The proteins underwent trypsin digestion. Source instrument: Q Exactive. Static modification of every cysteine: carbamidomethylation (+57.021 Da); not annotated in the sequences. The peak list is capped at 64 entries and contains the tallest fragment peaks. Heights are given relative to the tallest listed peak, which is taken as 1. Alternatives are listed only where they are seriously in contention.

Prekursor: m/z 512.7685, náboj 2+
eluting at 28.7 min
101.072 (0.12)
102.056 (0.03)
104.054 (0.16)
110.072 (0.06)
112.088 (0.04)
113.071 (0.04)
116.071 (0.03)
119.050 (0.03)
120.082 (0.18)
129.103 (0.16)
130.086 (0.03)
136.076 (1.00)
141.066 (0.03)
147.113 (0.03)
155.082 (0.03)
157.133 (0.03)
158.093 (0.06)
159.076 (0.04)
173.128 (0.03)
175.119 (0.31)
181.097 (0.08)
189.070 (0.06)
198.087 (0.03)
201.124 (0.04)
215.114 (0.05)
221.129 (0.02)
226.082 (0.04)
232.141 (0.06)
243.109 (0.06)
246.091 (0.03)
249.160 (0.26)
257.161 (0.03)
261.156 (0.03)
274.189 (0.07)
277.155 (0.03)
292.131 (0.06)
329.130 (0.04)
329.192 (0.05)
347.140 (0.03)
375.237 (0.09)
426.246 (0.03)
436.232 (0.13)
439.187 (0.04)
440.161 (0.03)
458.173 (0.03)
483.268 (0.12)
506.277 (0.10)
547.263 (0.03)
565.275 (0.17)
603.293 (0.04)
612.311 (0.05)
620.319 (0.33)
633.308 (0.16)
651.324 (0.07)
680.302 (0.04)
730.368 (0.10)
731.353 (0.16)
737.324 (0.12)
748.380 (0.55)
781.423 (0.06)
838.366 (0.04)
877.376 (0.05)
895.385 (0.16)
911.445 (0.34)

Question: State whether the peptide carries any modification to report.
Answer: No, none to report.

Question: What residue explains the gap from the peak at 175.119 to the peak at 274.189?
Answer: The peaks are 99.070 apart, matching valine (V) with residue mass 99.068.

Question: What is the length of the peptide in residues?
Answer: 8 residues in total.

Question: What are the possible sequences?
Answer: IYQNMTVR (prob. 0.99)

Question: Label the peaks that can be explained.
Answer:
- 101.072: imm Q
- 104.054: imm M
- 112.088: imm R-NH3
- 136.076: imm Y
- 158.093: y1-NH3
- 173.128: internal TV-CO
- 175.119: y1
- 201.124: internal TV
- 215.114: internal QN-CO
- 243.109: internal QN
- 246.091: internal NM
- 249.160: a2
- 257.161: y2-NH3
- 274.189: y2
- 277.155: b2
- 292.131: internal YQ
- 375.237: y3
- 506.277: y4
- 603.293: y5-NH3
- 620.319: y5
- 730.368: y6-H2O
- 731.353: y6-NH3
- 748.380: y6
- 911.445: y7
Probably co-isolated: MGTGDEGFGR, charge 2, m/z 513.72; its peaks: b2 189.070, y2 232.141, b4 347.140, y4 436.232, y5 565.275, y6 680.302, y7 737.324, y8 838.366